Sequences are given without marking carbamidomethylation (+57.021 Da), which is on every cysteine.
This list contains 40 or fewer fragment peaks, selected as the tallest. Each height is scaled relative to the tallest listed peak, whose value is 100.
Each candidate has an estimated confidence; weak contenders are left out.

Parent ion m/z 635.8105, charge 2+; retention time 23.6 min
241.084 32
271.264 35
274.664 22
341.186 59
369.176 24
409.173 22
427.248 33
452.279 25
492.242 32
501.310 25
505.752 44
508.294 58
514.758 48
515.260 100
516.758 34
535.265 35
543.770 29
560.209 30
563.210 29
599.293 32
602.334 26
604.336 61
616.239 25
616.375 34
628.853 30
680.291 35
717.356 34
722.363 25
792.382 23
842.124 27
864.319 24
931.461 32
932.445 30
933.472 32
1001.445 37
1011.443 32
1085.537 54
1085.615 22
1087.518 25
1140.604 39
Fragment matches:
- 602.334: y5
- 717.356: y6
- 931.461: y8
- 514.758: y9++
- 1085.537: y10
- 505.752: y9-H2O++
Interpretation: GQGPDVDMNLPK
Estimated probability: 0.90
Modified residues: none | Theoretical neutral mass: 1269.6023 Da | Error: +3.2 ppm | Explained intensity: 17% | Bonds covered: 5 of 11 | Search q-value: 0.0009 | Order not fixed by the main ion series: G1-Q2, D5-V6, M8-K12

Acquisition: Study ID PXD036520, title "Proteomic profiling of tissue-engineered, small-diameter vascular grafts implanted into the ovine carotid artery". Material from Ovis aries was analysed. The digestion used trypsin. The peptides were measured on timsTOF Pro.